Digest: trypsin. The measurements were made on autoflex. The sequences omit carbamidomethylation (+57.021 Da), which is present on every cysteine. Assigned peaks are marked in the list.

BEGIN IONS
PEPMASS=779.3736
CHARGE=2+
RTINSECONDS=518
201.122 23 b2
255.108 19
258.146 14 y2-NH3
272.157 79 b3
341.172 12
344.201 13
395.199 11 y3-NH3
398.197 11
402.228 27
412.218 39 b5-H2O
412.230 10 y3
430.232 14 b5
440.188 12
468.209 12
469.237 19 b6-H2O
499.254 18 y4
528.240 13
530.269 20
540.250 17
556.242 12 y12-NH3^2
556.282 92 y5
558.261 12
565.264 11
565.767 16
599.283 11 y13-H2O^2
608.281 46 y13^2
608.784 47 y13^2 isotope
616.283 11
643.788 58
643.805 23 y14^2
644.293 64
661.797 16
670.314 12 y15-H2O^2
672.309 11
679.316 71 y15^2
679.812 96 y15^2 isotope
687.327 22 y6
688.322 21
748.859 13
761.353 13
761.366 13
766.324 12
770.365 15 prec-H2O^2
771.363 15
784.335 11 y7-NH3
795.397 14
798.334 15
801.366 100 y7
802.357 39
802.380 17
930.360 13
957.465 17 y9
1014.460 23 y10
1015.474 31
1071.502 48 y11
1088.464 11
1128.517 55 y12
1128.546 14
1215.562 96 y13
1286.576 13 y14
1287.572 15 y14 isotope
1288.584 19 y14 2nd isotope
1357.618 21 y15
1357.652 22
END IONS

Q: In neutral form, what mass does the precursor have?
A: It comes to 1556.733 Da, via (m/z − 1.00728) × 2.

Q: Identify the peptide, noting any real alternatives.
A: TVAASGGGGVNMGSHQK
Confidence: 99%

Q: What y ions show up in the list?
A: y3, y4, y5, y6, y7, y9, y10, y11, y12, y13, y14 and y15.

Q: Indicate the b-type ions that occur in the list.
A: b2, b3 and b5.

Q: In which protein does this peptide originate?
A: Gamma-adducin (ADD3, Q9UEY8), residues 347 to 363.